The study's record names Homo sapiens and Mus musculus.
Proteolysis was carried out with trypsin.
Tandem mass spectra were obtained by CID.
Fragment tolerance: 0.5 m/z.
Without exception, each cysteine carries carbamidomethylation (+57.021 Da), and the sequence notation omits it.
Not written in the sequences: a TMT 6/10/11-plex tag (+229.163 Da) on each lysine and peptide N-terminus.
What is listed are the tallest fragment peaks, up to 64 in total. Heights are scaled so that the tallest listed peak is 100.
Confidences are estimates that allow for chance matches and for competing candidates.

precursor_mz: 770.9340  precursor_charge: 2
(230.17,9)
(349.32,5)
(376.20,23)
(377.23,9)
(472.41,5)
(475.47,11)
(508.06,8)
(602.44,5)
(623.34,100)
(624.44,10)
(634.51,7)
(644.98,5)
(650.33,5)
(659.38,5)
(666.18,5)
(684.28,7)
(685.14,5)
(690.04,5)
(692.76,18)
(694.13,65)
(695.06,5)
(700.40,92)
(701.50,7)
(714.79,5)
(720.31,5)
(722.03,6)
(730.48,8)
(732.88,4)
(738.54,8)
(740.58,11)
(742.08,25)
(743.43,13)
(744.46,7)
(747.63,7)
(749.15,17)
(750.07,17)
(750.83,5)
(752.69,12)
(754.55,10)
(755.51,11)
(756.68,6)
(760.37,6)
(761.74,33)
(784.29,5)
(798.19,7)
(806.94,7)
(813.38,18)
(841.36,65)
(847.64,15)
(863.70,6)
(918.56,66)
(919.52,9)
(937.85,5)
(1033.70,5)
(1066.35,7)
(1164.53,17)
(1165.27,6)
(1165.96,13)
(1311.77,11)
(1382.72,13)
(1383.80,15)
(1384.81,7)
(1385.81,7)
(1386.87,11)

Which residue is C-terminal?
Lysine (K)

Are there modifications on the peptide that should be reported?
None to report.

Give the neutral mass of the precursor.
Mass (neutral) 1539.853 Da, computed as (m/z − 1.00728) × 2.

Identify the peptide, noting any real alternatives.
FMDAFPQVK (confidence 0.99)

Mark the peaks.
349.32 = a1, 376.20 = y1, 475.47 = y2, 508.06 = b2, 623.34 = b3, 624.44 = b3+i, 694.13 = b4, 695.06 = b4+i, 700.40 = y4, 701.50 = y4+i, 761.74 = prec-18^2, 813.38 = a5, 841.36 = b5, 847.64 = y5, 918.56 = y6, 919.52 = y6+i, 1033.70 = y7, 1066.35 = b7, 1164.53 = y8